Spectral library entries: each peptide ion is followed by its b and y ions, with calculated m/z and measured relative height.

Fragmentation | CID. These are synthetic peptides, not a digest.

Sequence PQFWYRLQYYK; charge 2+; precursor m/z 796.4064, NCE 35
mass=226.119, height=8 "b2"
mass=310.176, height=30 "y2"
mass=373.187, height=28 "b3"
mass=439.719, height=5 "b6++"
mass=473.239, height=45 "y3"
mass=496.261, height=3 "b7++"
mass=559.266, height=10 "b4"
mass=560.290, height=27 "b8++"
mass=601.298, height=12 "y4"
mass=641.822, height=68 "b9++"
mass=683.851, height=56 "y9++"
mass=714.382, height=29 "y5"
mass=722.330, height=9 "b5"
mass=723.354, height=37 "b10++"
mass=747.880, height=57 "y10++"
mass=870.483, height=31 "y6"
mass=878.431, height=40 "b6"
mass=991.515, height=30 "b7"
mass=1033.547, height=52 "y7"
mass=1119.573, height=100 "b8"
mass=1219.626, height=55 "y8"
mass=1282.637, height=85 "b9"
mass=1366.694, height=81 "y9"
mass=1445.700, height=41 "b10"
mass=1494.753, height=4 "y10"

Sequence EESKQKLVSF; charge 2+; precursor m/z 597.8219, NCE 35
mass=253.118, height=78 "y2"
mass=352.187, height=11 "y3"
mass=465.271, height=6 "y4"
mass=468.779, height=100 "y8++"
mass=471.766, height=17 "b8++"
mass=474.219, height=6 "b4"
mass=515.282, height=39 "b9++"
mass=533.301, height=22 "y9++"
mass=721.424, height=22 "y6"
mass=730.373, height=11 "b6"
mass=843.457, height=11 "b7"
mass=849.519, height=6 "y7"
mass=936.551, height=17 "y8"
mass=942.525, height=61 "b8"

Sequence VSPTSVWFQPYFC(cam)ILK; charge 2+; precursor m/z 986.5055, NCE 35
mass=373.281, height=1 "y3"
mass=385.208, height=2 "b4"
mass=472.240, height=3 "b5"
mass=533.312, height=8 "y4"
mass=534.781, height=2 "y8++"
mass=571.309, height=15 "b6"
mass=680.380, height=4 "y5"
mass=757.388, height=12 "b7"
mass=794.405, height=1 "y12++"
mass=843.443, height=3 "y6"
mass=893.455, height=100 "y14++"
mass=904.456, height=16 "b8"
mass=936.971, height=5 "y15++"
mass=940.496, height=71 "y7"
mass=1032.515, height=23 "b9"
mass=1068.555, height=32 "y8"
mass=1215.623, height=41 "y9"
mass=1292.631, height=2 "b11"
mass=1401.702, height=68 "y10"
mass=1439.699, height=7 "b12"
mass=1500.771, height=6 "y11"
mass=1587.803, height=3 "y12"
mass=1712.814, height=2 "b14"
mass=1825.898, height=3 "b15"

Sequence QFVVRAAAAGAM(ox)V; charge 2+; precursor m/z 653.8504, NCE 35
mass=265.122, height=28 "y2"
mass=276.134, height=17 "b2"
mass=336.159, height=8 "y3"
mass=375.203, height=14 "b3"
mass=393.180, height=37 "y4"
mass=422.245, height=2 "b8++"
mass=457.764, height=3 "b9++"
mass=464.217, height=45 "y5"
mass=474.271, height=5 "b4"
mass=486.275, height=2 "b10++"
mass=516.287, height=3 "y11++"
mass=521.793, height=11 "b11++"
mass=535.254, height=45 "y6"
mass=589.821, height=4 "y12++"
mass=595.311, height=100 "b12++"
mass=606.292, height=14 "y7"
mass=630.372, height=13 "b5"
mass=677.329, height=8 "y8"
mass=701.409, height=6 "b6"
mass=772.446, height=48 "b7"
mass=833.430, height=22 "y9"
mass=843.484, height=62 "b8"
mass=914.521, height=93 "b9"
mass=932.498, height=18 "y10"
mass=971.542, height=15 "b10"
mass=1031.567, height=17 "y11"
mass=1042.579, height=39 "b11"

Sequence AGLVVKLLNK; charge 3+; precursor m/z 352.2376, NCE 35
mass=129.066, height=10 "b2"
mass=131.081, height=2 "y2++"
mass=242.150, height=6 "b3"
mass=244.166, height=2 "y4++"
mass=261.156, height=2 "y2"
mass=284.694, height=2 "b6++"
mass=308.213, height=3 "y5++"
mass=341.218, height=5 "b4"
mass=357.747, height=4 "y6++"
mass=374.240, height=3 "y3"
mass=407.281, height=46 "y7++"
mass=440.287, height=2 "b5"
mass=463.823, height=50 "y8++"
mass=487.324, height=7 "y4"
mass=492.334, height=100 "y9++"
mass=615.419, height=2 "y5"

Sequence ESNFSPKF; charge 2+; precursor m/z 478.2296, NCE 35
mass=166.086, height=29 "y1"
mass=217.082, height=12 "b2"
mass=294.181, height=100 "y2"
mass=313.171, height=71 "y5++"
mass=331.125, height=8 "b3"
mass=370.192, height=7 "y6++"
mass=391.234, height=98 "y3"
mass=395.690, height=10 "b7++"
mass=413.708, height=2 "y7++"
mass=565.225, height=7 "b5"
mass=625.334, height=15 "y5"
mass=739.377, height=19 "y6"
mass=790.373, height=12 "b7"
mass=826.409, height=2 "y7"

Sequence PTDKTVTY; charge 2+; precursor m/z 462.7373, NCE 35
mass=182.081, height=69 "y1"
mass=199.108, height=22 "b2"
mass=283.129, height=74 "y2"
mass=314.135, height=17 "b3"
mass=321.676, height=3 "b6++"
mass=363.687, height=88 "y6++"
mass=372.200, height=38 "b7++"
mass=382.197, height=3 "y3"
mass=442.230, height=26 "b4"
mass=483.245, height=2 "y4"
mass=543.277, height=11 "b5"
mass=611.340, height=12 "y5"
mass=642.346, height=58 "b6"
mass=726.367, height=100 "y6"
mass=743.393, height=79 "b7"
mass=827.415, height=61 "y7"

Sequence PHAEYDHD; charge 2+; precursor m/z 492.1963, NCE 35
mass=218.103, height=3 "b4++"
mass=235.119, height=65 "b2"
mass=271.104, height=13 "y2"
mass=306.156, height=5 "b3"
mass=386.131, height=6 "y3"
mass=425.678, height=65 "b7++"
mass=435.199, height=18 "b4"
mass=443.670, height=100 "y7++"
mass=549.194, height=6 "y4"
mass=598.262, height=4 "b5"
mass=678.237, height=14 "y5"
mass=713.289, height=22 "b6"
mass=749.274, height=98 "y6"
mass=886.333, height=7 "y7"